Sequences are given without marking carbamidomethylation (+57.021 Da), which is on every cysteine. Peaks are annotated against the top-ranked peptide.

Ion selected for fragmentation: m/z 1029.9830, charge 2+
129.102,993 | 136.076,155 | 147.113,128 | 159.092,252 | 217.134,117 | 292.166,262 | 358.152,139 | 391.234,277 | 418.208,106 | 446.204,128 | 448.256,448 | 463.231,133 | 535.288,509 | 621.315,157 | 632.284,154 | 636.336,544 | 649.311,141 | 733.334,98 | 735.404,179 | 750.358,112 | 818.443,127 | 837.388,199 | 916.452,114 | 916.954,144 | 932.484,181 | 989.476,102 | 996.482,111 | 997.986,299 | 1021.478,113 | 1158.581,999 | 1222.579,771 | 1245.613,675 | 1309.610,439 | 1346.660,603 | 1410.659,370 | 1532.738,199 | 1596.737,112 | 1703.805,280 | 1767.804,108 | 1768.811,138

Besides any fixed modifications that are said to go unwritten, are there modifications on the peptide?
Yes. Modification(s): oxidation on M11.

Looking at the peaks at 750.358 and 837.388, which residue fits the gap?
Measured gap 87.030 versus residue mass 87.032: a match to serine (S).

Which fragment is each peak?
147.11 y1 +K
391.23 y3 +PF
448.26 y4 +G
535.29 y5 +S
636.34 y6 +T
735.40 y7 +V
996.48 y9 +NM(+15.99)
1222.58 y11 +PE
1309.61 y12 +S
1410.66 y13 +T
1596.74 y14 +W
1767.80 y16 +GN
292.17 b2 +YK
463.23 b4 +GN
649.31 b5 +W
750.36 b6 +T
837.39 b7 +S
129.10 y1-H2O
818.44 y8-CH4SO
932.48 y9-CH4SO
1158.58 y11-CH4SO
1245.61 y12-CH4SO
1346.66 y13-CH4SO
1532.74 y14-CH4SO
1703.81 y16-CH4SO
446.20 b4-NH3
632.28 b5-NH3
733.33 b6-NH3
621.32 a5
997.99 prec-CH4SO++
1021.48 prec-NH3++
358.15 int. GNW
136.08 imm(Y)
159.09 imm(W)
1768.81 y16 M+1

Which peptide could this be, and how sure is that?
YKGNWTSPENM(+15.99)VTSGPFK
Estimated confidence: 99%

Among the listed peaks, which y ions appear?
y1, y3, y4, y5, y6, y7, y9, y11, y12, y13, y14 and y16.